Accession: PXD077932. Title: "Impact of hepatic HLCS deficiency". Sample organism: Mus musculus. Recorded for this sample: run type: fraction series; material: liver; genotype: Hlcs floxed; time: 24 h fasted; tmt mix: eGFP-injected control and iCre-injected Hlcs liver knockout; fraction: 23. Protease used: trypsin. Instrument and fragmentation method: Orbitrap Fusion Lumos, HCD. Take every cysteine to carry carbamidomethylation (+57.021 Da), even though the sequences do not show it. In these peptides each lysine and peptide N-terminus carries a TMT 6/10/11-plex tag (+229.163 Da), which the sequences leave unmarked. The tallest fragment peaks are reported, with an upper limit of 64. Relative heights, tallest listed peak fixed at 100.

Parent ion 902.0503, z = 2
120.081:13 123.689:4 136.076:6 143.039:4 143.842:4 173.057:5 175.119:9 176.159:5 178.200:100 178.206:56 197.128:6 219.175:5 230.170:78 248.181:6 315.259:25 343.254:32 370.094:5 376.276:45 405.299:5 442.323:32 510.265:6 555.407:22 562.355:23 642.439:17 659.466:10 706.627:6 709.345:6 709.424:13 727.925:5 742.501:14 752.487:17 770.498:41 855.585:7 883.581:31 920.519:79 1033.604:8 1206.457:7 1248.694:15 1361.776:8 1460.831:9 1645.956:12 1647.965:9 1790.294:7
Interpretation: LVLSQLPNFWK (firm)
Taxon: Mus musculus
Observed mass: 1802.086 Da
Explained peaks: 120.081 is immonium F, 230.170 is intact tag, 315.259 is a(1), 343.254 is b(1), 376.276 is y(1), 442.323 is b(2), 555.407 is b(3), 562.355 is y(2), 642.439 is b(4), 709.424 is y(3), 742.501 is a(5), 752.487 is b(5)-H2O, 770.498 is b(5), 855.585 is a(6), 883.581 is b(6), 920.519 is y(5), 1033.604 is y(6), 1248.694 is y(8), 1361.776 is y(9)